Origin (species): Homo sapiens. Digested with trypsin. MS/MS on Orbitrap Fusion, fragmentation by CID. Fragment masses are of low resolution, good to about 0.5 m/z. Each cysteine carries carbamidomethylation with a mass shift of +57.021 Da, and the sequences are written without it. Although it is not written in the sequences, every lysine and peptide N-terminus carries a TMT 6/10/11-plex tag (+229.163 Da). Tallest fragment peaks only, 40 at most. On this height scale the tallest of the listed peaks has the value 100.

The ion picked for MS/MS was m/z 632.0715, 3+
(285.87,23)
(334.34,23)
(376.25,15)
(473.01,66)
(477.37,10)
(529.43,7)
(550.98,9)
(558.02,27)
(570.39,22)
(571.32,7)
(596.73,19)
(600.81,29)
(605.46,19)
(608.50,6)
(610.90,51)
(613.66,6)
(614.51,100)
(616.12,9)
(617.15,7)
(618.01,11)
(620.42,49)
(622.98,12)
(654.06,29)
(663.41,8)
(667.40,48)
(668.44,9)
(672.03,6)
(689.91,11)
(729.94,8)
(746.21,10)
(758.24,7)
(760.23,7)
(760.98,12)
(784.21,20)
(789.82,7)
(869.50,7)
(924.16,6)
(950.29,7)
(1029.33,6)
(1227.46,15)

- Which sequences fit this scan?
  1) EKIDIGLPPPK: 99%

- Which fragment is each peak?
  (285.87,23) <y3^2>
(334.34,23) <y4^2>
(376.25,15) <y1>
(473.01,66) <b4^2>
(477.37,10) <unknown>
(529.43,7) <b5^2>
(550.98,9) <unknown>
(558.02,27) <b6^2>
(570.39,22) <y3>
(571.32,7) <y3 M+1>
(596.73,19) <unknown>
(600.81,29) <unknown>
(605.46,19) <b7-18^2>
(608.50,6) <unknown>
(610.90,51) <unknown>
(613.66,6) <unknown>
(614.51,100) <b7^2>
(616.12,9) <unknown>
(617.15,7) <unknown>
(618.01,11) <unknown>
(620.42,49) <unknown>
(622.98,12) <unknown>
(654.06,29) <b8-18^2>
(663.41,8) <b8^2>
(667.40,48) <y4>
(668.44,9) <y4 M+1>
(672.03,6) <unknown>
(689.91,11) <unknown>
(729.94,8) <unknown>
(746.21,10) <unknown>
(758.24,7) <unknown>
(760.23,7) <unknown>
(760.98,12) <unknown>
(784.21,20) <unknown>
(789.82,7) <unknown>
(869.50,7) <unknown>
(924.16,6) <unknown>
(950.29,7) <unknown>
(1029.33,6) <unknown>
(1227.46,15) <unknown>

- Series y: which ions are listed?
  y1, y3 and y4.